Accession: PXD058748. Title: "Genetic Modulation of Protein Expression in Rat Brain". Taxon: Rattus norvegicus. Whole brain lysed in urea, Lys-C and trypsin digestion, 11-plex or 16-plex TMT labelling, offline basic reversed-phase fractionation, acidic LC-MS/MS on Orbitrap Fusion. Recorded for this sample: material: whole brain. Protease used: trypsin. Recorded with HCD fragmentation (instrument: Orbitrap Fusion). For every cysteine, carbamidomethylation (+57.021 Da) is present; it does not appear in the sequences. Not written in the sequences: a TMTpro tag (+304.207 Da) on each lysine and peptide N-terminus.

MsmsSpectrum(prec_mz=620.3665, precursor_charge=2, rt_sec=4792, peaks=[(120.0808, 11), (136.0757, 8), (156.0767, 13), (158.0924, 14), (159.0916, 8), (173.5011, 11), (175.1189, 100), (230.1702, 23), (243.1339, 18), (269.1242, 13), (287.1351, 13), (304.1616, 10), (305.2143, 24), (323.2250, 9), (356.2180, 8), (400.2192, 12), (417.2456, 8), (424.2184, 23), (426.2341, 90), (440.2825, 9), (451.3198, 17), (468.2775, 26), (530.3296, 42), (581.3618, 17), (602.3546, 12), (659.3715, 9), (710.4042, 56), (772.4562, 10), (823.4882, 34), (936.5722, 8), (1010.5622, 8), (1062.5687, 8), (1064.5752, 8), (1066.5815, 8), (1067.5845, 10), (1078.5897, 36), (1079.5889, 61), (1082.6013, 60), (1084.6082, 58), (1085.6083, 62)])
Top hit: YLELLER - 0.99
Modifications: only the fixed ones; Elemental formula: C51[13C]7H95N11[15N]2O16; Calculated monoisotopic mass: 1238.7195 Da; Precursor error: -0.9 ppm; Precursor neutral mass: 1238.718 Da; Order taken from the database: none
Marked peaks: {"y1": 175.1189, "b3": 710.4042, "y4": 530.3296, "b4": 823.4882, "b1": 468.2775, "cleaved tag": 305.2143, "b2": 581.3618, "y1-NH3": 158.0924, "y2-NH3": 287.1351, "y3-NH3": 400.2192, "y2": 304.1616, "y6": 772.4562, "a1": 440.2825, "y5": 659.3715, "int. LEL": 356.2180, "b5": 936.5722, "y3": 417.2456, "imm. Y": 136.0757}